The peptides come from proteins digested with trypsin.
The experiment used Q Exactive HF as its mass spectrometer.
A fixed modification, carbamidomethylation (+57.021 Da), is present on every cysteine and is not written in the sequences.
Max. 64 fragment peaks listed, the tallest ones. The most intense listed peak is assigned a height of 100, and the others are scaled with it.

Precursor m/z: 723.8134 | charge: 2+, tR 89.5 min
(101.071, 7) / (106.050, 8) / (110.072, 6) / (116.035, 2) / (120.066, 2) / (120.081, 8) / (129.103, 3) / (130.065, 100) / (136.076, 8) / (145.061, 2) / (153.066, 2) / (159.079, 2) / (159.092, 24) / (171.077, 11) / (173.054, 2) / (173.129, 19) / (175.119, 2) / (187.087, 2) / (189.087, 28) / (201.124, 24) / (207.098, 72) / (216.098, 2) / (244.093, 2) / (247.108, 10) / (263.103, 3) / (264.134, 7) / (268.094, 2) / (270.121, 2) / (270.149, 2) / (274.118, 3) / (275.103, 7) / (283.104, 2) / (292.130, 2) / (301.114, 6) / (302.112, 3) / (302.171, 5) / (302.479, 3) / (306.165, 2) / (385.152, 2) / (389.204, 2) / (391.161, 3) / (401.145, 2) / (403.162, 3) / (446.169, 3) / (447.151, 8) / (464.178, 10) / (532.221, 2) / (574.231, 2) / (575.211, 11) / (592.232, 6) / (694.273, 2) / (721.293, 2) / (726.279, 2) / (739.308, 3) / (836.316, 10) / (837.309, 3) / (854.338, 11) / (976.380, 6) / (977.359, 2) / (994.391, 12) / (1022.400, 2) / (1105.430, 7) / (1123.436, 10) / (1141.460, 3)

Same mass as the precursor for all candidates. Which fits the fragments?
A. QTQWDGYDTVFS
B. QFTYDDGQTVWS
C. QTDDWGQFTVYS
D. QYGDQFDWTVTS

Choice D, QYGDQFDWTVTS. Matched b and y fragment ions: 2 for A, 2 for B, 1 for C and 9 for D.

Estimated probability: 0.99
Identified fragments: {"101.071": "a1", "106.050": "y1", "120.081": "immonium F", "136.076": "immonium Y", "145.061": "internal-GD-CO", "159.092": "immonium W", "173.054": "internal-GD", "173.129": "internal-TV-CO", "189.087": "y2-H2O", "201.124": "internal-TV", "207.098": "y2", "216.098": "internal-DQ-CO", "244.093": "internal-DQ", "263.103": "internal-FD", "264.134": "a2", "274.118": "b2-H2O", "275.103": "b2-NH3", "292.130": "b2", "301.114": "internal-GDQ", "302.112": "internal-DW", "302.171": "internal-TVT", "306.165": "y3", "385.152": "internal-DWT-H2O", "389.204": "y4-H2O", "391.161": "internal-DQF", "403.162": "internal-DWT", "446.169": "b4-H2O", "447.151": "b4-NH3", "464.178": "b4", "574.231": "b5-H2O", "575.211": "b5-NH3", "592.232": "b5", "721.293": "b6-H2O", "739.308": "b6", "836.316": "b7-H2O", "837.309": "b7-NH3", "854.338": "b7", "1022.400": "b8-H2O", "1123.436": "b9-H2O", "1141.460": "b9"}